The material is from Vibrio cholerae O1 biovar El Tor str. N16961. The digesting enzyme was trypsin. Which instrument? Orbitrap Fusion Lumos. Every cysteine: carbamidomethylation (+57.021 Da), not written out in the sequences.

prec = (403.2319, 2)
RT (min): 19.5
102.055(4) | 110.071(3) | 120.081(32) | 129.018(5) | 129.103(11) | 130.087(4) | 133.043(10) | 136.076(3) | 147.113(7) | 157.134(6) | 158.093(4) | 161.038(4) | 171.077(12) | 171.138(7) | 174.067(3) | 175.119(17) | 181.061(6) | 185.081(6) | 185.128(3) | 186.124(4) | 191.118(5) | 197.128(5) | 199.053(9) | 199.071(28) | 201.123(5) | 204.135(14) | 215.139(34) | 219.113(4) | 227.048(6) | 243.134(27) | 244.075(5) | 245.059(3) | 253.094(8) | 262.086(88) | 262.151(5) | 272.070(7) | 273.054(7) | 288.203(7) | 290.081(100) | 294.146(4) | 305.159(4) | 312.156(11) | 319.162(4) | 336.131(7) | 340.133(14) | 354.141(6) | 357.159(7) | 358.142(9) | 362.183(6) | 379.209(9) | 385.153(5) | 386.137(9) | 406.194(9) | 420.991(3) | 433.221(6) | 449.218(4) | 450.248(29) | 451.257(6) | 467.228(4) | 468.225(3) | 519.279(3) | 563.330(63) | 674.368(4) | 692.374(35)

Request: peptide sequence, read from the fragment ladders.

Given a precursor m/z of 403.2319 and a charge of 2+, the neutral mass equals 804.449 Da.

The y series goes from the C-terminus, and its starting value is water plus a proton (19.018):
y1 175.119: +156.101 = R
y3 379.209: +204.090 = possibly F + G
y4 450.248: +71.039 = A
y5 563.330: +113.082 = L/I
y6 692.374: +129.044 = E
Remaining mass between the last y ion and MH+: 113.08 = L/I

These steps get as far as LELA(204.090 Da)R, leaving the gaps open. Leu and Ile weigh the same, so both are written L.

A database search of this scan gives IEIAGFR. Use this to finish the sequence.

204.090 Da is GF, whose residues add up to 204.090.
Whole peptide: calculated 804.449 Da, measured 804.449.

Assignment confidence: 99%
What each peak is:
| m/z | ion |
|---|---|
| 102.06 | imm E |
| 120.08 | imm F |
| 158.09 | y1-NH3 |
| 175.12 | y1 |
| 215.14 | a2 |
| 243.13 | b2 |
| 305.16 | y2-NH3 |
| 362.18 | y3-NH3 |
| 379.21 | y3 |
| 433.22 | y4-NH3 |
| 450.25 | y4 |
| 563.33 | y5 |
| 674.37 | y6-H2O |
| 692.37 | y6 |
Probably co-isolated: DHTLFALSDGK [z=3] - y1 147.11, y2 204.14, b2 253.09, y3 319.16, b3 354.14, y4 406.19, b4 467.23, y5 519.28